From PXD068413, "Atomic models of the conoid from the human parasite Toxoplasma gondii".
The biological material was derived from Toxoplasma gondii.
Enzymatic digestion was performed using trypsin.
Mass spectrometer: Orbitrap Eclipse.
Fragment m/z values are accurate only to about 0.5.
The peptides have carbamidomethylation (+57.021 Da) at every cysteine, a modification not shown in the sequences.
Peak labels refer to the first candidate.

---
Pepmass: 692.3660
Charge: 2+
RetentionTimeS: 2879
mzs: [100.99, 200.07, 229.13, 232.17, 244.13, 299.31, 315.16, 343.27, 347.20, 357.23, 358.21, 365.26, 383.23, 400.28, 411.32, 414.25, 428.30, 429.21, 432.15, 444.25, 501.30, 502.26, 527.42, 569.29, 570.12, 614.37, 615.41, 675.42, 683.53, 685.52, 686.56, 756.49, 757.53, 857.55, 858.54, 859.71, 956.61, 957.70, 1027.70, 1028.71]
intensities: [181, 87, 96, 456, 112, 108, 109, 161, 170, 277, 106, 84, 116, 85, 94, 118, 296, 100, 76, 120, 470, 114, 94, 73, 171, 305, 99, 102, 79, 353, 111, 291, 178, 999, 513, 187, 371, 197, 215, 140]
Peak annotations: 232.17 = y2 +GR; 347.20 = y3 +N(deam); 444.25 = y4 +P; 501.30 = y5 +G; 614.37 = y6 +L; 685.52 = y7 +A; 343.27 = y7++; 756.49 = y8 +A; 857.55 = y9 +T; 956.61 = y10 +V; 1027.70 = y11 +A; 229.13 = b2 +LD; 357.23 = b3 +Q; 428.30 = b4 +A; 527.42 = b5 +V; 569.29 = y12-H2O++; 411.32 = b4-NH3; 400.28 = a4; 683.53 = prec-H2O++; 429.21 = b4 isotope; 502.26 = y5 isotope; 615.41 = y6 isotope; 686.56 = y7 isotope; 757.53 = y8 isotope; 858.54 = y9 isotope; 957.70 = y10 isotope; 1028.71 = y11 isotope
Peptide: LDQAVTAALGPN(deam)GR
ID confidence: almost certain
Elemental formula: C58H98N18O21; Error: +1.5 ppm; Intensity explained: 81%; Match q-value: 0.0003; Protein match: Phosphatidylserine decarboxylase proenzyme, mitochondrial (TGME49_225550, S8F0R8); Position in protein: 74-87; Species: Toxoplasma gondii; Neutral mass: 1382.717 Da; Order not shown by the fragments: L1-D2, G13-R14